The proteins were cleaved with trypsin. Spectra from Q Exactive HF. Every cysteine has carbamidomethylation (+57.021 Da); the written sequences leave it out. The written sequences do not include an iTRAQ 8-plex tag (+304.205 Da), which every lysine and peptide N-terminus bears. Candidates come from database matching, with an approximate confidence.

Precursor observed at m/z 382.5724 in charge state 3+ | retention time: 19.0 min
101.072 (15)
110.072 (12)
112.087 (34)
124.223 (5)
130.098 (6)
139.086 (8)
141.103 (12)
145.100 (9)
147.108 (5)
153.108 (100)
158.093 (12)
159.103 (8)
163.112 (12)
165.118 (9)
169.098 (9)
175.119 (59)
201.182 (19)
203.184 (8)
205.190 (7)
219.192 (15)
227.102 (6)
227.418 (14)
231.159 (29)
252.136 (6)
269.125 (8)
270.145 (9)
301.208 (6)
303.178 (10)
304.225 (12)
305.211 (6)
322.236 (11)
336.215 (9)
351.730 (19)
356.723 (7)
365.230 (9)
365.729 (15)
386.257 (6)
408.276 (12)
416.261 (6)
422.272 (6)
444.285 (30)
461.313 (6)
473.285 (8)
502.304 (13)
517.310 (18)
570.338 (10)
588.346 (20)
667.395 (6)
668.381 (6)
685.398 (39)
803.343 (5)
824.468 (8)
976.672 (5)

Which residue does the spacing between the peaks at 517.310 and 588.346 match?
A difference of 71.036 is observed; it matches alanine (A), residue mass 71.037.

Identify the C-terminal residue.
Arginine (R).

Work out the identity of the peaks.
imm. Q (101.07); imm. R-NH3 (112.09); y(1)-NH3 (158.09); y(1) (175.12); b(1)++ (231.16); internal PAT-H2O (252.14); internal PAT (270.15); y(2) (303.18); tag ion (305.21); b(4)-H2O++ (356.72); b(4)++ (365.73); y(3) (416.26); b(5)++ (422.27); b(1) (461.31); y(4) (517.31); y(5)-H2O (570.34); y(5) (588.35); y(6)-H2O (667.40); y(6) (685.40)

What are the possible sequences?
RPATLQR [very strong, 99%]